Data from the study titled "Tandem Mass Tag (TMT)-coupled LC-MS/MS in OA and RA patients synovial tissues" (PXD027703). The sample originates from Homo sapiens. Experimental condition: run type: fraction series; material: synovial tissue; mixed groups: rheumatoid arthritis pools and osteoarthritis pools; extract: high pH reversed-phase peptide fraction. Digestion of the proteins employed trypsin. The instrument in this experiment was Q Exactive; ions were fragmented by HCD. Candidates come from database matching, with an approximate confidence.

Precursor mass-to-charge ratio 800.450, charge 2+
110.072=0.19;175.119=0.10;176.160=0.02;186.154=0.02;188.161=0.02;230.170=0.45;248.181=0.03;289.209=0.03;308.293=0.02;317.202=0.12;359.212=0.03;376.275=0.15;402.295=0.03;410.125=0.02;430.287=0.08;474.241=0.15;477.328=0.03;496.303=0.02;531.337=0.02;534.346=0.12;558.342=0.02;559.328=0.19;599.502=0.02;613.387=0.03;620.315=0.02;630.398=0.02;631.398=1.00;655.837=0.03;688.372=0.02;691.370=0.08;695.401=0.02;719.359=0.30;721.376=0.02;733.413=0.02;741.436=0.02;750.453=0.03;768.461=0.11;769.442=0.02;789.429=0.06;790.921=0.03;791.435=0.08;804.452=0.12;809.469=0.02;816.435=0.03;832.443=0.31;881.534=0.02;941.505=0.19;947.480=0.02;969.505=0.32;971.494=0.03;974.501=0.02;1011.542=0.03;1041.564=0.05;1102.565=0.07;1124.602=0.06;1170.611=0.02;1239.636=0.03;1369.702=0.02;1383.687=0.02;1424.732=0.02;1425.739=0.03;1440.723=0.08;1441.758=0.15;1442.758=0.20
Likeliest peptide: (tmt)-SLEC(cam)LHPGTK(tmt)
Est. probability: 0.99
Modified residues: a TMT 6/10/11-plex tag on the N-terminus, carbamidomethylation on C4 and a TMT 6/10/11-plex tag on K10
Molecular formula: C64[13C]8H120N16[15N]2O20S
Theoretical neutral mass: 1598.8856 Da
Share of listed intensity explained: 71%
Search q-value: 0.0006
Protein's organism: Homo sapiens
Measured neutral mass: 1598.885 Da
Order not fixed by the main ion series: none
Fragment annotation:
immonium H 110.072
whole tag 230.170
a1 289.209
b1 317.202
y1 376.275
a2 402.295
b2 430.287
y2 477.328
a3 531.337
y3 534.346
b3 559.328
y4-H2O 613.387
y4 631.398
b4 719.359
y5-H2O 750.453
y5 768.461
p-H2O++ 791.435
a5 804.452
b5 832.443
y6 881.534
a6 941.505
b6 969.505
y7 1041.564
y8 1170.611